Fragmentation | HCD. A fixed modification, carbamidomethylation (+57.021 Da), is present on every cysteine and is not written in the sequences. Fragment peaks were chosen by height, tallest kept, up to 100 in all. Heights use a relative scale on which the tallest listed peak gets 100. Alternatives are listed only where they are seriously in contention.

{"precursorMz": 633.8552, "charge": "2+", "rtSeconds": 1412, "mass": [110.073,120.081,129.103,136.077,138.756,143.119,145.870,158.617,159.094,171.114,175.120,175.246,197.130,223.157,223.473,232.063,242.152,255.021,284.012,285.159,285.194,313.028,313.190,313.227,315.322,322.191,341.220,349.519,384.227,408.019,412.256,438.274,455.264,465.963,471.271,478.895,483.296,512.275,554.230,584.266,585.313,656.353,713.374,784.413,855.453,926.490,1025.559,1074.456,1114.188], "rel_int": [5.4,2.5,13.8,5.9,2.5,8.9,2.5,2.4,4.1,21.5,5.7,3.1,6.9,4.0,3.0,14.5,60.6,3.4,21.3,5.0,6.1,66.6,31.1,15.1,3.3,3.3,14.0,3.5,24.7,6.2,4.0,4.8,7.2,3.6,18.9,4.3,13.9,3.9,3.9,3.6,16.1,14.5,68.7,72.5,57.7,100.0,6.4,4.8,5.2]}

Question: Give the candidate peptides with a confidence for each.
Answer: VAAVAAAGANPAQR (almost certain, 99%)

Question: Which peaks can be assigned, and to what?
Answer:
| m/z | ion |
|---|---|
| 143.12 | a2 |
| 171.11 | b2 |
| 175.12 | y1 |
| 242.15 | b3 |
| 313.19 | internal AAVA |
| 313.23 | a4 |
| 341.22 | b4 |
| 412.26 | b5 |
| 471.27 | y4 |
| 483.30 | b6 |
| 585.31 | y5 |
| 656.35 | y6 |
| 713.37 | y7 |
| 784.41 | y8 |
| 855.45 | y9 |
| 926.49 | y10 |
| 1025.56 | y11 |